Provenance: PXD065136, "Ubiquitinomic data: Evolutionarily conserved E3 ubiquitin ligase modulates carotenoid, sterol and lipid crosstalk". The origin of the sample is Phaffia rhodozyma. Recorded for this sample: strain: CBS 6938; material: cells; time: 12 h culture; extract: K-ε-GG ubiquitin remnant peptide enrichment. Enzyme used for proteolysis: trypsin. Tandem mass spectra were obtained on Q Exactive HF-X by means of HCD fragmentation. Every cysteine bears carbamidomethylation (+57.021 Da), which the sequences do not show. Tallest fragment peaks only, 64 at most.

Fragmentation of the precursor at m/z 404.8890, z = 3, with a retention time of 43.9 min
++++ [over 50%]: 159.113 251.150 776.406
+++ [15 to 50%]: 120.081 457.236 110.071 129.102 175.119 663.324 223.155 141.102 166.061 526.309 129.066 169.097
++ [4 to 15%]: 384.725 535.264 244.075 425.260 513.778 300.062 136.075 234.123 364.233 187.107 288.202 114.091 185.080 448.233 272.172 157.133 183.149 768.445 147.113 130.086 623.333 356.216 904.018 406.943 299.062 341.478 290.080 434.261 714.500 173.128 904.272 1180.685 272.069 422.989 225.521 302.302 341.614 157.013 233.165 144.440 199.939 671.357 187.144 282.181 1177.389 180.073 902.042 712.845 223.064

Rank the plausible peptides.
{"SVIHLQSCIR": "99%"}

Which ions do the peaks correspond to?
175.119 y(1) +R, 288.202 y(2) +I, 448.233 y(3) +C, 535.264 y(4) +S, 663.324 y(5) +Q, 776.406 y(6) +L, 457.236 y(7)(2+) +H, 513.778 y(8)(2+) +I, 187.107 b(2) +SV, 169.097 b(2)-H2O, 282.181 b(3)-H2O, 159.113 a(2), 364.233 int(IHL), 110.071 imm(H)

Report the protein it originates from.
Myosin 5 (A0A0F7SR07), residues 954 to 963.

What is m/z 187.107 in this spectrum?
Peak m/z 187.107 -> b(2): the first 2 residues (SV), charge 1+.